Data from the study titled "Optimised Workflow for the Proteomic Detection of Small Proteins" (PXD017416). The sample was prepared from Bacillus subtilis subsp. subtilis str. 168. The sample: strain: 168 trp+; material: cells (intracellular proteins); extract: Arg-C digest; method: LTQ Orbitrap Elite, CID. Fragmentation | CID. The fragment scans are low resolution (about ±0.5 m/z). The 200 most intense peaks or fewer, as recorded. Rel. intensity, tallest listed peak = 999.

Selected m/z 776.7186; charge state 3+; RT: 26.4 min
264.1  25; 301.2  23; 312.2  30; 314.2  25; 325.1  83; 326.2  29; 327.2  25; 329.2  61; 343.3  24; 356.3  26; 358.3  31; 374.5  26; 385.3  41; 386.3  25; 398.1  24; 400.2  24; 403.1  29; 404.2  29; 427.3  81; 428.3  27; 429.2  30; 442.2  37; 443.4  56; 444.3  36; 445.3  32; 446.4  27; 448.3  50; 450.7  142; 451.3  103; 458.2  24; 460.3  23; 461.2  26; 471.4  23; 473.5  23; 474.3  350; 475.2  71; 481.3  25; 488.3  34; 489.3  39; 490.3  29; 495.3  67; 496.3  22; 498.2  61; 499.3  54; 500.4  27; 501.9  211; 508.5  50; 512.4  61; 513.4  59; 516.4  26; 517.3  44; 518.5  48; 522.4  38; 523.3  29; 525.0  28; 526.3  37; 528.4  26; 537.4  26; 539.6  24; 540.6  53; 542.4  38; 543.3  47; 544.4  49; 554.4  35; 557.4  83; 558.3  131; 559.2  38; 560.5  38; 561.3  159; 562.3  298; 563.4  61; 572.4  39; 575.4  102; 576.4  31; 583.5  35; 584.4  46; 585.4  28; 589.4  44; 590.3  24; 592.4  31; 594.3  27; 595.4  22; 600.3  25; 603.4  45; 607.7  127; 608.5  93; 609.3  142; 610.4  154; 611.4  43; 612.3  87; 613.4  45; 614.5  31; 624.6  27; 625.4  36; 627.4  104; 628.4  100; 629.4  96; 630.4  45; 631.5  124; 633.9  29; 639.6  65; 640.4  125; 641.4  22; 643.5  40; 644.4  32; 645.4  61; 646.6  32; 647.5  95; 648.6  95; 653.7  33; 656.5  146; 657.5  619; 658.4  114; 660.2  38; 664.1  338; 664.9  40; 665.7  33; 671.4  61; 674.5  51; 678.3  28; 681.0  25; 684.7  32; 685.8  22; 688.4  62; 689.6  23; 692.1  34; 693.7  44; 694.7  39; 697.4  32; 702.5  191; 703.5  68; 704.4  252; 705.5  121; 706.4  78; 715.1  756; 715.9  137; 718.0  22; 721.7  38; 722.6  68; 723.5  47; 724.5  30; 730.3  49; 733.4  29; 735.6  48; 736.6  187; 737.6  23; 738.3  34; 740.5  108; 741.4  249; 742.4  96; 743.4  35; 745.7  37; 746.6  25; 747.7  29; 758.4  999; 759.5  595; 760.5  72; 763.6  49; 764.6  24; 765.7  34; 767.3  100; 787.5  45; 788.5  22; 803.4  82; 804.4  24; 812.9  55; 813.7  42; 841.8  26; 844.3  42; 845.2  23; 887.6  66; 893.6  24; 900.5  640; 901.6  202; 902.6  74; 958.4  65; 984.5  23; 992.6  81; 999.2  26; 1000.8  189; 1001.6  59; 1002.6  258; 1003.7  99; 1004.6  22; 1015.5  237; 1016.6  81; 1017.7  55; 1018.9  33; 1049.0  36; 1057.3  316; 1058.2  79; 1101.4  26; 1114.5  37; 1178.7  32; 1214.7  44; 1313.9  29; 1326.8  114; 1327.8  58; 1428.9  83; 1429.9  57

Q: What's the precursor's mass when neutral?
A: Neutral mass = 3 × (m/z − 1.00728) = 2327.134 Da.

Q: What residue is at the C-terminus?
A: K (lysine).

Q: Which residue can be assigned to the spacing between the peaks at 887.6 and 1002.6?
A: Delta = 115.0; match: aspartate (D) (residue mass 115.0).

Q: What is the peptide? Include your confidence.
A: SKISVRTDDPDVDPVGSC[Carbamidomethyl]VGPK
Estimated probability: 99%
Next best: none

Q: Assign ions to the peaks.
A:
  647.5 y6
  704.4 y7
  803.4 y8
  900.5 y9
  1015.5 y10
  1114.5 y11
  1326.8 y13
  664.1 y13²⁺
  1000.8 y19²⁺
  1057.3 y20²⁺
  329.2 b3
  671.4 b6
  887.6 b8
  1002.6 b9
  501.9 b9²⁺
  1214.7 b11
  607.7 b11²⁺
  657.5 b12²⁺
  1428.9 b13
  715.1 b13²⁺
  705.5 y7 M+1
  804.4 y8 M+1
  901.6 y9 M+1
  1003.7 b9 M+1
  1016.6 y10 M+1
  1327.8 y13 M+1
  1429.9 b13 M+1